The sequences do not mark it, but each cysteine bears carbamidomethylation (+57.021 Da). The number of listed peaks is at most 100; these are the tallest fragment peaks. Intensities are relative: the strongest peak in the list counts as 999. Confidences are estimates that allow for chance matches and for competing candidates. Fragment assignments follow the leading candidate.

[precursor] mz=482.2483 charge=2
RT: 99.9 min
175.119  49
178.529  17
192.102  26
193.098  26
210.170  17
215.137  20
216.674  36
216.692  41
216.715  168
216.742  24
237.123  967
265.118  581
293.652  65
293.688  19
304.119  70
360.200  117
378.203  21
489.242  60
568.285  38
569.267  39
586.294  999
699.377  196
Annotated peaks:
- y1 +R, 175.119
- y3 +GQ, 360.200
- y4 +E, 489.242
- y5 +P, 586.294
- y5++, 293.652
- y6 +I, 699.377
- b2 +TY, 265.118
- b3 +I, 378.203
- y5-H2O, 568.285
- y5-NH3, 569.267
- a2, 237.123
Best candidate: TYIPEGQR [0.99]
Molecular formula: C42H66N12O14
Calculated monoisotopic mass: 962.4821 Da
Precursor mass error: -0.1 ppm
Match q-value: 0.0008
Order taken from the database: T1-Y2, G6-Q7

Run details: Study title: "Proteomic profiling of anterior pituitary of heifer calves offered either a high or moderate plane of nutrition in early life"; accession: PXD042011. Sample organism: Bos taurus. Digestion enzyme: trypsin. Precursors were fragmented using HCD; instrument: Q Exactive HF.